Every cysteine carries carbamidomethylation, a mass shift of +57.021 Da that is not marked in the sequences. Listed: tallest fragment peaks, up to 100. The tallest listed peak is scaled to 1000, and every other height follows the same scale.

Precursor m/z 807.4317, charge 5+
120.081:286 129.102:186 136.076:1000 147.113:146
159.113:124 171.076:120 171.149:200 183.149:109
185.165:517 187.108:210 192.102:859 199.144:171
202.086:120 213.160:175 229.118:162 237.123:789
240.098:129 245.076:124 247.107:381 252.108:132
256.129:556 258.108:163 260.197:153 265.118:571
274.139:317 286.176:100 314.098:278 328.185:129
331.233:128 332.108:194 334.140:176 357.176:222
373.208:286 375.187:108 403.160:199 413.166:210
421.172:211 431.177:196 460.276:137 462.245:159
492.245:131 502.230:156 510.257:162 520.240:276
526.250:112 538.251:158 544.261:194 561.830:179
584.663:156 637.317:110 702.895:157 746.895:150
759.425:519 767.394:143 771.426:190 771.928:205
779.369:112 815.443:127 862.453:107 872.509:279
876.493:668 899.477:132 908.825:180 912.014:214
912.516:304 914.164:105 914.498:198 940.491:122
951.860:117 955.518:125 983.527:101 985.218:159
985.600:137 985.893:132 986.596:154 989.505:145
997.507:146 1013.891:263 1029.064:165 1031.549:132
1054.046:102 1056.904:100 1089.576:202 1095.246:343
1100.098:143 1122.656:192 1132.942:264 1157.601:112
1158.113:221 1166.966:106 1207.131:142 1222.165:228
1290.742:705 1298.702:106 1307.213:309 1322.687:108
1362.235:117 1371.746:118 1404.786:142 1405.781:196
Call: YTSSVVIDESVIQGIKDAASFAPLHNPAHLIGIEEALK
Confidence: 0.99
Competing matches: none
PTMs: none
Molecular formula: C182H290N46O57
Explained intensity: 71%
Cleavages seen: 23 of 37
From protein: Acetate kinase (ackA, P0A6A5)
Observed mass: 4032.122 Da
Residues the ladder does not order: Y1-T2, S3-V5, S10-V11, Q13-D17, S20-F21, P23-L24, P27-A28, G32-E34
What each peak is: y1 (147.113) | y2 (260.197) | y3 (331.233) | y4 (460.276) | y7 (759.425) | y8 (872.509) | y9 (985.600) | y10 (1122.656) | y10^2 (561.830) | y12 (1290.742) | y13 (1404.786) | y13^2 (702.895) | y14^2 (771.426) | y16^2 (876.493) | y16^3 (584.663) | y17^2 (912.014) | y19^2 (1029.064) | y21^2 (1100.098) | y26^3 (914.164) | y27^3 (951.860) | y29^3 (1013.891) | y30^3 (1056.904) | y31^3 (1095.246) | y32^3 (1132.942) | b2 (265.118) | b5 (538.251) | b6 (637.317) | y1-H2O (129.102) | y26-NH3^2 (1362.235) | b2-H2O (247.107) | b3-H2O (334.140) | b4-H2O (421.172) | b5-H2O (520.240) | a2 (237.123) | a5 (510.257) | int(SV-CO) (159.113) | int(VV-CO) (171.149) | int(VI-CO) (185.165) | int(SV) (187.108) | int(VV) (199.144) | int(VI) (213.160) | int(ID) (229.118) | int(DE) (245.076) | int(HN) (252.108) | int(SSV-H2O) (256.129) | int(DAA) (258.108) | int(SSV) (274.139) | int(SVV) (286.176) | int(DES-H2O) (314.098) | int(VID) (328.185) | int(DES) (332.108) | int(SSVV) (373.208) | int(TSSV) (375.187) | int(DESV) (431.177) | int(PLHN) (462.245) | imm(F) (120.081) | imm(Y) (136.076) | y14^2+i (771.928) | y17^2+i (912.516) | y26^3+i (914.498) | y9+i (986.596) | y13+i (1405.781)

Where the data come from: organism=Escherichia coli. Sample details: run type: fraction series; strain: K12; material: cells; treatment: photo-leucine labelling and in-cell UV crosslinking; dose: 0.75 mM photo-leucine; time: 22 h growth; medium: M9 minimal medium with 0.2% glucose; extract: membrane fraction, crosslinked peptides enriched by SCX and SEC; fraction: SCX20_SEC6. The proteins had been digested by trypsin. Tandem mass spectra were obtained on Orbitrap Fusion Lumos.